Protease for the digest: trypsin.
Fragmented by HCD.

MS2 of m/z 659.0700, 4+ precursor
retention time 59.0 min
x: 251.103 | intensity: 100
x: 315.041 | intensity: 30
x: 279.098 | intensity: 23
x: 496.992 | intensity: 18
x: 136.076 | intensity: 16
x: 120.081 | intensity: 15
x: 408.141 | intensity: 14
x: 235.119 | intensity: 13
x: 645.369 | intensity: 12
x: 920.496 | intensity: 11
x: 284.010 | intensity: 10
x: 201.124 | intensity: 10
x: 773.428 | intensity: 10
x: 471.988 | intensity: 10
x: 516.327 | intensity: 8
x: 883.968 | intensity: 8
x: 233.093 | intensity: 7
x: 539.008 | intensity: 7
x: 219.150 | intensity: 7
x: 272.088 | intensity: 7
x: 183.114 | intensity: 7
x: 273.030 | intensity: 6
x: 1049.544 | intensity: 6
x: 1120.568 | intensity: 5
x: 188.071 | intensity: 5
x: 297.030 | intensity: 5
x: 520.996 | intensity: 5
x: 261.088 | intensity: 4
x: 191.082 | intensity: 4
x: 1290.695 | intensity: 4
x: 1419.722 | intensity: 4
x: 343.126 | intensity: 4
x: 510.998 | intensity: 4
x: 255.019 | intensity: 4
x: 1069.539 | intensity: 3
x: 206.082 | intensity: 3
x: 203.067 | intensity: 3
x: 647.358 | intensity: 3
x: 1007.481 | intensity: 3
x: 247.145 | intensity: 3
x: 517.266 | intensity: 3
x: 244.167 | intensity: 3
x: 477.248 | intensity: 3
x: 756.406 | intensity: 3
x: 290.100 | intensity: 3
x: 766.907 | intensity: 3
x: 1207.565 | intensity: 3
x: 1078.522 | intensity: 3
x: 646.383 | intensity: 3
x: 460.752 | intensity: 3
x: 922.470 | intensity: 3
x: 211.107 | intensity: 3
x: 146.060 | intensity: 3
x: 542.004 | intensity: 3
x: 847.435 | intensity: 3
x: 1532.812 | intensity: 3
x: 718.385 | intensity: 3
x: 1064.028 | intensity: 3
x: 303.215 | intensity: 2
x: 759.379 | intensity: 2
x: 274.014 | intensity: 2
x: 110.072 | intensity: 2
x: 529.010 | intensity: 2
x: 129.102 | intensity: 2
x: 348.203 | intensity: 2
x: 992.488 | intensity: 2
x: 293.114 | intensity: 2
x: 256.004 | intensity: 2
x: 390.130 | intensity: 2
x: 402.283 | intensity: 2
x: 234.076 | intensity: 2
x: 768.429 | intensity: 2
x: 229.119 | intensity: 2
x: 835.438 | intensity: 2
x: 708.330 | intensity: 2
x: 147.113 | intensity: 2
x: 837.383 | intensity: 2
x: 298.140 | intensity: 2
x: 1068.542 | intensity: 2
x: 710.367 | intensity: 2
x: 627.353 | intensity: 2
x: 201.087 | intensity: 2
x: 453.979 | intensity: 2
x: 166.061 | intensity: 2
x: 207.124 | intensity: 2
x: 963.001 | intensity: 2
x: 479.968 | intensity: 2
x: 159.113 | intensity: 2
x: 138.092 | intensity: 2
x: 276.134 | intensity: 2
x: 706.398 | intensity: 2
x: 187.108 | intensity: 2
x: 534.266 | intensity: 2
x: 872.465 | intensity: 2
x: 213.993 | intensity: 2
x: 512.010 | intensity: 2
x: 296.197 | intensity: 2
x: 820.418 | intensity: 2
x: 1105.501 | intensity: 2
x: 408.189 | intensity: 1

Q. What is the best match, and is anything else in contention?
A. DYEVSDSAPHLEGLAEFQENVRK
Match confidence: very high, 99%

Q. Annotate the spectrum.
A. 147.11 -> y1; 303.22 -> y2; 402.28 -> y3; 516.33 -> y4; 645.37 -> y5; 773.43 -> y6; 920.50 -> y7; 460.75 -> y7++; 1049.54 -> y8; 1120.57 -> y9; 1290.70 -> y11; 1419.72 -> y12; 710.37 -> y12++; 1532.81 -> y13; 766.91 -> y13++; 835.44 -> y14++; 883.97 -> y15++; 963.00 -> y17++; 1064.03 -> y19++; 279.10 -> b2; 408.14 -> b3; 129.10 -> y1-H2O; 627.35 -> y5-H2O; 756.41 -> y6-NH3; 261.09 -> b2-H2O; 390.13 -> b3-H2O; 251.10 -> a2; 159.11 -> internal VS-CO; 187.11 -> internal VS; 201.09 -> internal AE; 201.12 -> internal EV-CO; 203.07 -> internal SD; 207.12 -> internal PH-CO; 211.11 -> internal EV-H2O; 229.12 -> internal EV; 235.12 -> internal PH; 272.09 -> internal SDS-H2O; 276.13 -> internal FQ; 290.10 -> internal SDS; 293.11 -> internal YE; 348.20 -> internal PHL; 477.25 -> internal PHLE; 534.27 -> internal PHLEG; 110.07 -> imm. H; 120.08 -> imm. F; 136.08 -> imm. Y

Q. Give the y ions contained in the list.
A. y1, y2, y3, y4, y5, y6, y7, y8, y9, y11, y12, y13, y14, y15, y17 and y19.

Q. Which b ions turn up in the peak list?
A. b2 and b3.

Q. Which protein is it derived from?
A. Kinetochore protein Spc25 (SPC25, Q9HBM1), residues 181 to 203.

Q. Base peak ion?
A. For m/z 251.103, the assignment is a2: the first 2 residues (DY), charge 1+, minus CO.